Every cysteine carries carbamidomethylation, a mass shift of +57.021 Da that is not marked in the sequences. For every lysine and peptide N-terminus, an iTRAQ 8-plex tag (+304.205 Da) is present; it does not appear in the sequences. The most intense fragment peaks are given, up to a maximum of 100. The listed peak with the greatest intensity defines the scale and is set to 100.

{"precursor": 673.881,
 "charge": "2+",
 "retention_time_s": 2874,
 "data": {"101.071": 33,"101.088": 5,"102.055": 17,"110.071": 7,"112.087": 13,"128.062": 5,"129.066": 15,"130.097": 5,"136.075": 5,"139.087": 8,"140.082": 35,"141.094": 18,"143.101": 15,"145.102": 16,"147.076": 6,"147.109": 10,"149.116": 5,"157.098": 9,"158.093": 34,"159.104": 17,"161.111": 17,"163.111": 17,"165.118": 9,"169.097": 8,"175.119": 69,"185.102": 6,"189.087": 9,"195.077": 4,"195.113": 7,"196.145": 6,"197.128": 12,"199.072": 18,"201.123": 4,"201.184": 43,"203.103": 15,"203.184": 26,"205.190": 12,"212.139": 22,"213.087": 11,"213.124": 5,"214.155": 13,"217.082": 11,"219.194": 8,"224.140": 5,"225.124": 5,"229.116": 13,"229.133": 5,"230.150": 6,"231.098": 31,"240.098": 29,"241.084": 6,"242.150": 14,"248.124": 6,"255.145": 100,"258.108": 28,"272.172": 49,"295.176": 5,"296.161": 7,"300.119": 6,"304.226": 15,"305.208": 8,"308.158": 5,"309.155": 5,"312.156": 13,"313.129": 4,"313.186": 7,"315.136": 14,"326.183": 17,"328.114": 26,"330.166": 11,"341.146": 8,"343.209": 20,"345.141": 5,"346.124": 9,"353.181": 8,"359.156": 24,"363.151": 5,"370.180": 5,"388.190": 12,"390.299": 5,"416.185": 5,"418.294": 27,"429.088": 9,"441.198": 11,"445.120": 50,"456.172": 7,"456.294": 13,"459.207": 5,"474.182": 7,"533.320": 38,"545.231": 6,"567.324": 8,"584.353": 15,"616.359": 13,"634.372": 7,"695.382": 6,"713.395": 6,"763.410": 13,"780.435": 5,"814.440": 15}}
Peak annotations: 175.119 y1 +R, 272.172 y2 +P, 343.209 y3 +A, 456.294 y4 +L, 584.353 y5 +Q, 713.395 y6 +E, 814.440 y7 +T, 418.294 b1 +L, 533.320 b2 +D, 634.372 b3 +T, 763.410 b4 +E, 158.093 y1-NH3, 255.145 y2-NH3, 326.183 y3-NH3, 567.324 y5-NH3, 695.382 y6-H2O, 616.359 b3-H2O, 390.299 a1, 313.186 int(QLA), 328.114 int(DTE-H2O), 341.146 int(TEQ-H2O), 346.124 int(DTE), 359.156 int(TEQ), 474.182 int(DTEQ), 101.071 immonium Q, 102.055 immonium E, 112.087 immonium R-NH3, 305.208 cleaved tag
Matches: {"LDTEQLAPR": 0.99}
Elemental formula: C51[13C]7H99N16[15N]O19
Intensity explained: 42%
Backbone bonds with an ion: 8 of 8
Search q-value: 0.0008
Precursor neutral mass: 1345.747 Da
Order not fixed by the main ion series: none

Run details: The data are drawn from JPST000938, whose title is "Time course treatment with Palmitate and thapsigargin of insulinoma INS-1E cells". The material is from Rattus rattus. The sample: material: INS-1E insulinoma cells; strain: INS-1E. The peptides come from proteins digested with trypsin. Data were collected with HCD fragmentation on LTQ Orbitrap Velos.